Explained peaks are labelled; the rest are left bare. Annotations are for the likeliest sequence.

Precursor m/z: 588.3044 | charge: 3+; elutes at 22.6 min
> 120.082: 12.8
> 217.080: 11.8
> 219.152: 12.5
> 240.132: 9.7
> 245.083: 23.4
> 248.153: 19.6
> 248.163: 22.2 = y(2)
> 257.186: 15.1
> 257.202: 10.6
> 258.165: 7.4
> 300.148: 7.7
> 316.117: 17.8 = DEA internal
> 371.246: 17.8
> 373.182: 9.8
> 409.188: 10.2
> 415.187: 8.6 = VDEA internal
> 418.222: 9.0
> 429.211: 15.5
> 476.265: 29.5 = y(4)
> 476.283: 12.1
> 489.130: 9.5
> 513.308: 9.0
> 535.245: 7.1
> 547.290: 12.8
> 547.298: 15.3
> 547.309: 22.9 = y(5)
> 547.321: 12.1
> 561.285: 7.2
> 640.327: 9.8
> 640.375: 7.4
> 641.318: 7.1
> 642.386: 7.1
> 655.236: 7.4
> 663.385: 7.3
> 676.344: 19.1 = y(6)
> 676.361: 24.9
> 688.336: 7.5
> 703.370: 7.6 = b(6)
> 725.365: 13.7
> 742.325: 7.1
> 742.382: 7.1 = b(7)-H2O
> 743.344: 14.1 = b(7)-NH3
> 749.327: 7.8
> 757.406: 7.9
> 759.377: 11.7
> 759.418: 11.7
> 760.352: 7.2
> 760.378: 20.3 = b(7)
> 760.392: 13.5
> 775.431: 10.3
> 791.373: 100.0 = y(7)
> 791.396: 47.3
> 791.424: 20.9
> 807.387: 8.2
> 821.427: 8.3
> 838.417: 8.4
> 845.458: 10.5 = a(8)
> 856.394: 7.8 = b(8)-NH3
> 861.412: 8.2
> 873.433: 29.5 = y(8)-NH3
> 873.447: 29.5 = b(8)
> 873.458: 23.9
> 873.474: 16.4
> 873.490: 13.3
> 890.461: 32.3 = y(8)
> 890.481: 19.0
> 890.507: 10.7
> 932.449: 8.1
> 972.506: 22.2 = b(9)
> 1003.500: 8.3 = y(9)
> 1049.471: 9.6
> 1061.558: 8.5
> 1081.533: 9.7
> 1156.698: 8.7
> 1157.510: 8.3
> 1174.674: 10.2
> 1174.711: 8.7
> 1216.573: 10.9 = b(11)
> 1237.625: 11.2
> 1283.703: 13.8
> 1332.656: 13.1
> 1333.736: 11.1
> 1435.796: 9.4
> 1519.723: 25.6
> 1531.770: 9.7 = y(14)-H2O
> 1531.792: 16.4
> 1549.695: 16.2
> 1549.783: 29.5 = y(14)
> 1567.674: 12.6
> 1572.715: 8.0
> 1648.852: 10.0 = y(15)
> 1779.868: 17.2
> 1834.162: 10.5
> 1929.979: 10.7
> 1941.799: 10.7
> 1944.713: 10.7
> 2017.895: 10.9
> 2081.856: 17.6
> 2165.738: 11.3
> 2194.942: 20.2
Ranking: {"NVEKMTGLVDEAIDTK": "firm"}
Modified residues: none
Elemental formula: C74H127N19O28S
Precursor error: +5.4 ppm
Matched intensity: 33%
Bond coverage: 10 of 15
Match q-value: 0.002
Protein: Vinculin (VCL, P18206)
Position in protein: 705-720
Taxon: Homo sapiens
Residues whose order the peaks leave open: E3-T6, I13-D14, T15-K16

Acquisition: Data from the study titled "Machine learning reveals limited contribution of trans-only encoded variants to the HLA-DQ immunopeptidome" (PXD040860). The sample derives from Homo sapiens. Experimental condition: run type: fraction series; strain: IHW09063; material: HLA-homozygous B lymphoblastoid cells; medium: RPMI with 15% fetal bovine serum and sodium pyruvate; extract: HLA-DQ-bound peptides (SPVL3 antibody affinity eluate); fraction: RP-HPLC fraction 22. The spectra come from peptides that were not subjected to protease digestion. Acquisition instrument: TripleTOF 5600.